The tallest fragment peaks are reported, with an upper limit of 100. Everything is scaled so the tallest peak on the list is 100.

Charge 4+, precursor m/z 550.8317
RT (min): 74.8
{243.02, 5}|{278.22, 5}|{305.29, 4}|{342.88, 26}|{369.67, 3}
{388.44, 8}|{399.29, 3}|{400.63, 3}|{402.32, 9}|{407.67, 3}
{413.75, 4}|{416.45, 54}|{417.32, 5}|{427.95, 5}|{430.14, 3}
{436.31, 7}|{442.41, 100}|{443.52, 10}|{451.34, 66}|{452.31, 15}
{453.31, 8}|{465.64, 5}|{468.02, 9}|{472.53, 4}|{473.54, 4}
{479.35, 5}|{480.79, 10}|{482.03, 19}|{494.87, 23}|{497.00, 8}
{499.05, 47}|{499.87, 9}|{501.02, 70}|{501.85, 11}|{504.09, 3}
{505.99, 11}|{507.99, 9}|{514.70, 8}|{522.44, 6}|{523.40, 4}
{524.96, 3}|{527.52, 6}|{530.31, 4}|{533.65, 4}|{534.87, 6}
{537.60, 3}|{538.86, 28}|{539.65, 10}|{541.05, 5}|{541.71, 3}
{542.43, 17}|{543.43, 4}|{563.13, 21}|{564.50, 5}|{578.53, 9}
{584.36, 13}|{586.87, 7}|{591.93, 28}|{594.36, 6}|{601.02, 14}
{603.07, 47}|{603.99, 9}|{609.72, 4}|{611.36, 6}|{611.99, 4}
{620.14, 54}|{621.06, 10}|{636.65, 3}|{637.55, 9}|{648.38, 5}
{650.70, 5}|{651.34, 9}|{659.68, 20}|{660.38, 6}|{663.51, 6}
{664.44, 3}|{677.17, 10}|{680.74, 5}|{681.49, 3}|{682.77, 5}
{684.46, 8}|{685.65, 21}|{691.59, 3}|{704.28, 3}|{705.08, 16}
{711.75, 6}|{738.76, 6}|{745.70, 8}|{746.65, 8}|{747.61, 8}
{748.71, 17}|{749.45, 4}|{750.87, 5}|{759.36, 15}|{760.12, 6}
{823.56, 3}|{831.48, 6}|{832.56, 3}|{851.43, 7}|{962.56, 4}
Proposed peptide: (tmtpro)-HLEFMNQLK(tmtpro)K(tmtpro)
Match probability: 0.99
Mods: a TMTpro tag on the N-terminus, a TMTpro tag on K9 and a TMTpro tag on K10
Formula: C82[13C]21H169N19[15N]6O24S
Monoisotopic mass: 2199.3020 Da
Precursor error: -1.9 ppm
Intensity explained: 47%
Bonds covered: 7 of 9
Observed mass: 2199.298 Da
Order taken from the database: H1-E3
Explained peaks: 342.88: b3(2+), 416.45: b4(2+), 442.41: b1 or y2(2+), 451.34: y1, 452.31: y1 13C, 482.03: b5(2+), 499.05: y3(2+), 538.86: b6(2+), 563.13: y4(2+), 603.07: b7(2+), 620.14: y5(2+), 659.68: b8(2+), 684.46: b3, 685.65: y6(2+), 759.36: y7(2+), 831.48: b4, 832.56: b4 13C, 962.56: b5

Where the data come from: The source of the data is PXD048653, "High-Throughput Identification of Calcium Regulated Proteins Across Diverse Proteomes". The sample was prepared from Homo sapiens. HEK293T lysate mixed with EGTA, CaCl2, MgCl2 or both, heated 42-62 °C, soluble fraction collected; reduced, alkylated, SP3 cleanup, LysC/trypsin digestion, TMTpro labelling, fractionation; Orbitrap Eclipse LC-MS/MS. Recorded for this sample: strain: HEK293T; material: cell lysate, soluble fraction after heating; treatment: thermal gradient 42-62 °C (PISA); fraction: 3. Protease used: trypsin. Note that the data were acquired on Orbitrap Eclipse with CID fragmentation. The fragment scans are low resolution (about ±0.5 m/z).